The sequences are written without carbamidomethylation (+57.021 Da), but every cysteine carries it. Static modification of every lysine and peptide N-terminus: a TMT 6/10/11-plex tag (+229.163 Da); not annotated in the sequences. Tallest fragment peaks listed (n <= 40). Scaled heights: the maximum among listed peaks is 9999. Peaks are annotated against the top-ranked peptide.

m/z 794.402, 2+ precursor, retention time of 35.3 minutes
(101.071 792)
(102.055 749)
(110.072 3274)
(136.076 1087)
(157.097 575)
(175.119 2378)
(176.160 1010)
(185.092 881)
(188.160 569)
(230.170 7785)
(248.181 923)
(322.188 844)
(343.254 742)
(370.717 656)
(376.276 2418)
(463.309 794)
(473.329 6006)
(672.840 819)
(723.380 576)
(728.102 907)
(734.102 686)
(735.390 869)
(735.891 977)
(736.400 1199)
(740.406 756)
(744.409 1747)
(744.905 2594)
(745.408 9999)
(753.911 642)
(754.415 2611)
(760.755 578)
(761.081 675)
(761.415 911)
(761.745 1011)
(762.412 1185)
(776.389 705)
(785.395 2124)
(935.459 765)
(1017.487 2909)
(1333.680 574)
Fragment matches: 102.055 [immonium E], 230.170 [tag ion], 343.254 [b1], 376.276 [y1], 473.329 [y2], 745.408 [parent-H3PO4^2], 785.395 [parent-H2O^2], 1017.487 [b8-H3PO4]
Proposed peptides:
  ISGSECAT(ph)PK [tentative, 55%]
  ISGS(ph)ECATPK [speculative, 20%]
  IS(ph)GSECATPK [speculative, 15%]
Same sequence; the site is what is uncertain.
From protein: Transcription initiation factor TFIID subunit 3 (Taf3, Q5HZG4) | Position in protein: 427-436 | Precursor neutral mass: 1586.789 Da

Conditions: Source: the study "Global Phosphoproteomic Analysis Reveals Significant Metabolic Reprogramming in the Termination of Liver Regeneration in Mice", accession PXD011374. Taxon: Mus musculus. enzyme=trypsin. Recorded with HCD fragmentation (instrument: Q Exactive Plus).